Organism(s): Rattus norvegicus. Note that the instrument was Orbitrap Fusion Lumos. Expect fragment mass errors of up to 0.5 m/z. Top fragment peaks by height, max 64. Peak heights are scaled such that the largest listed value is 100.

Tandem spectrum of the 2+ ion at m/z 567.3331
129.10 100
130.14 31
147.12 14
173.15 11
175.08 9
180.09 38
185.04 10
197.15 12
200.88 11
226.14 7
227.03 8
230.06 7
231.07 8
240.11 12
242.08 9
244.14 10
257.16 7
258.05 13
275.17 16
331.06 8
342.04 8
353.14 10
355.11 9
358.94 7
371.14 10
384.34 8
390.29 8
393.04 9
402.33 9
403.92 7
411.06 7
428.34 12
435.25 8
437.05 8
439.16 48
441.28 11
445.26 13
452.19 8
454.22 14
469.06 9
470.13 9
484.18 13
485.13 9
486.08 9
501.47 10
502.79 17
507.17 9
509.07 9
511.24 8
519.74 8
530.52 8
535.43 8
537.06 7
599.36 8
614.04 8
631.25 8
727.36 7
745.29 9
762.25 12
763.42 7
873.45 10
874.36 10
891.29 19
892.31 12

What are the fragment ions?
y1-H2O+: 129.10
y1+: 147.12
a2+: 230.06
b2-H2O+: 240.11
y2-H2O+: 242.08
b2+: 258.05
b3-H2O+: 353.14
b3+: 371.14
y7++: 439.16
b4+: 484.18
b5+: 599.36
b6+: 727.36
b7+: 874.36

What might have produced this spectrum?
KELIDKM[Oxidation]IK (prob. 0.99)

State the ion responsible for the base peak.
mz=129.10; ion=y1-H2O+; description=the last residue (K), charge 1+ after loss of water

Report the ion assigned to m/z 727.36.
The peak at m/z 727.36 is assigned to b6+, which represents the first 6 residues (KELIDK), charge 1+.

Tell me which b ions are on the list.
b2, b3, b4, b5, b6 and b7.